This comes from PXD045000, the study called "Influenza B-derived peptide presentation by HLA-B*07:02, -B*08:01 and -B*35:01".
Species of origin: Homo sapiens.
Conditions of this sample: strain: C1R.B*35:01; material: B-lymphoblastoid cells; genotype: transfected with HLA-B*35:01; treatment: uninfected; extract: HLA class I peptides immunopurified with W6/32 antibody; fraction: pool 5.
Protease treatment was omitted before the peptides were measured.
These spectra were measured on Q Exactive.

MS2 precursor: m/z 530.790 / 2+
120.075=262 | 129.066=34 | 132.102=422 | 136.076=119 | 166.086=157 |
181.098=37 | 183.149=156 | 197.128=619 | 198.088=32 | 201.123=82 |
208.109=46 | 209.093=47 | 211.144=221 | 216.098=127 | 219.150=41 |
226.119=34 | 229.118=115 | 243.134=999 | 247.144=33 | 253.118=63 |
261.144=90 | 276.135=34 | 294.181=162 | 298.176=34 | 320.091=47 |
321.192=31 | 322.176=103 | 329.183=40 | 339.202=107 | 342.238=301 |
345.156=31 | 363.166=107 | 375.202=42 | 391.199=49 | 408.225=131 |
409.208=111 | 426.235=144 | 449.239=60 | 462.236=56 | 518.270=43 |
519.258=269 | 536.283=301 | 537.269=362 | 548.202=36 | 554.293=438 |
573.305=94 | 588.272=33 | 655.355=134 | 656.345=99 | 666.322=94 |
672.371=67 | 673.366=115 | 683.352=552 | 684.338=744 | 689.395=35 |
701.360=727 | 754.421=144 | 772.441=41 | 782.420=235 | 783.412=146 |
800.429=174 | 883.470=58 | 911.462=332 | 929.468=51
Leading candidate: QPISQFVEI
Probability correct: 0.99
Modifications: none | Elemental formula: C49H77N11O15 | Calculated monoisotopic mass: 1059.5601 Da | Share of listed intensity explained: 71% | Cleavages seen: 7 of 8 | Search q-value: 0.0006 | Observed mass: 1059.565 Da | Residues whose order the peaks leave open: Q1-P2
Peaks accounted for:
243.134 → y2-18
684.338 → b6-17
701.360 → b6
683.352 → b6-18
554.293 → b5
132.102 → y1
537.269 → b5-17
911.462 → b8-18
536.283 → b5-18
782.420 → b7-18
211.144 → internal PI
800.429 → b7
183.149 → internal PI-28
426.235 → b4
408.225 → b4-18
216.098 → internal SQ
673.366 → a6
229.118 → internal VE
409.208 → b4-17
339.202 → b3
363.166 → internal SQF
322.176 → b3-17
573.305 → internal PISQF
261.144 → y2
201.123 → internal IS
672.371 → internal PISQFV
462.236 → internal SQFV
929.468 → b8
209.093 → b2-17
208.109 → b2-18
375.202 → internal QFV
219.150 → internal FV-28
329.183 → internal ISQ
298.176 → internal PIS
226.119 → b2
276.135 → internal QF
247.144 → internal FV
198.088 → internal SQ-18
321.192 → b3-18
345.156 → internal SQF-18